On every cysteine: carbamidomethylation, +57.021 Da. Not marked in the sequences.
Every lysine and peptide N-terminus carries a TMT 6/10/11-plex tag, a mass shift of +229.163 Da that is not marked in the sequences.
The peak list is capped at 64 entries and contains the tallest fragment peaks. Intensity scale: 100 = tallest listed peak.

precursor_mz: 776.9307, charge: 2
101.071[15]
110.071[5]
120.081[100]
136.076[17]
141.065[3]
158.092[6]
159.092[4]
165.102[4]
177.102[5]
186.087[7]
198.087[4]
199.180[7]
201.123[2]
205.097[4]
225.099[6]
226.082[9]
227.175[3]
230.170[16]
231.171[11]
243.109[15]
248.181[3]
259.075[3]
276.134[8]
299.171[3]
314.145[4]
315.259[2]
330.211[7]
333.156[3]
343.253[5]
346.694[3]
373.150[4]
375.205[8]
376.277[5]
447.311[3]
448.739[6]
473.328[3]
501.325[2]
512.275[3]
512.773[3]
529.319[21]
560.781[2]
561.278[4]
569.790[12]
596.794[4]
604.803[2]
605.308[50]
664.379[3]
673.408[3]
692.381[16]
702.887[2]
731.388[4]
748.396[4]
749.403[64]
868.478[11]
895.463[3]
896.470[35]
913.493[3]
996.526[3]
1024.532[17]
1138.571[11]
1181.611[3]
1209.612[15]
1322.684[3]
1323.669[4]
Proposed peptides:
  LGEYGFQNALLV (tentative, 50%)
  LGEYGFQNALIV (tentative, 50%)
Mass alone cannot separate the I and L versions.
Measured neutral mass: 1551.847 Da
Annotation (first sequence): Imm-Q (101.071) | Imm-F (120.081) | Imm-Y (136.076) | NA-CO internal (158.092) | GF-CO internal (177.102) | NA internal (186.087) | LL-CO internal (199.180) | GF internal (205.097) | LL internal (227.175) | cleaved tag (230.170) | y2 (231.171) | QN internal (243.109) | FQ internal (276.134) | NAL internal (299.171) | QNA internal (314.145) | a1 (315.259) | GFQ internal (333.156) | b1 (343.253) | a3 (501.325) | b3 (529.319) | b4 (692.381) | b5-H2O (731.388) | b5 (749.403) | a6 (868.478) | b6 (896.470) | b7 (1024.532) | b8 (1138.571) | a9 (1181.611) | b9 (1209.612) | b10 (1322.684)

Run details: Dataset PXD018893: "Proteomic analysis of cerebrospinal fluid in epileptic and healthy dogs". This sample is of Canis lupus familiaris origin. Sample conditions: material: cerebrospinal fluid. Proteins were digested with trypsin. Instrument used: Q Exactive Plus.